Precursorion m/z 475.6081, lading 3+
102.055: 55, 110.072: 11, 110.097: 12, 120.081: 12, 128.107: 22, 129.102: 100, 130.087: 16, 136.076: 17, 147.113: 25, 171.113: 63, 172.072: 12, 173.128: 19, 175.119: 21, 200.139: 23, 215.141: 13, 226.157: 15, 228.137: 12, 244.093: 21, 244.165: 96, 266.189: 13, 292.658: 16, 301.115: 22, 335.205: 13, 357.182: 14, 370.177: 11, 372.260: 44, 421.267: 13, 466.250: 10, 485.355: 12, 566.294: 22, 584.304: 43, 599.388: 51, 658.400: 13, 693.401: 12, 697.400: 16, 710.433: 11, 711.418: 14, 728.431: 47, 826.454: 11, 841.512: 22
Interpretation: (+42.01)-LKNGELENIKPK, probability 0.99
PTMs: acetylation on the N-terminus; Chemical formula: C63H109N17O20; Mass error: -0.7 ppm; Backbone bonds with an ion: 7 of 11; Taxon: Homo sapiens
Fragment matches: y1-H2O+ = 129.10; y2+ = 244.17; immonium E = 102.06; y5+ = 599.39; y6+ = 728.43; y3+ = 372.26; b5+ = 584.30; y1+ = 147.11; int NGE = 301.12; y7+ = 841.51; b5-H2O+ = 566.29; a1+ = 128.11; int EN = 244.09; b5++ = 292.66; b6+ = 697.40; y1-NH3+ = 130.09; y2-H2O+ = 226.16; y7++ = 421.27; b2-H2O+ = 266.19; int NG = 172.07; b4++ = 228.14; y6-H2O+ = 710.43

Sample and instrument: The sample comes from Homo sapiens. Digestion: trypsin. Fragment ions were generated by HCD.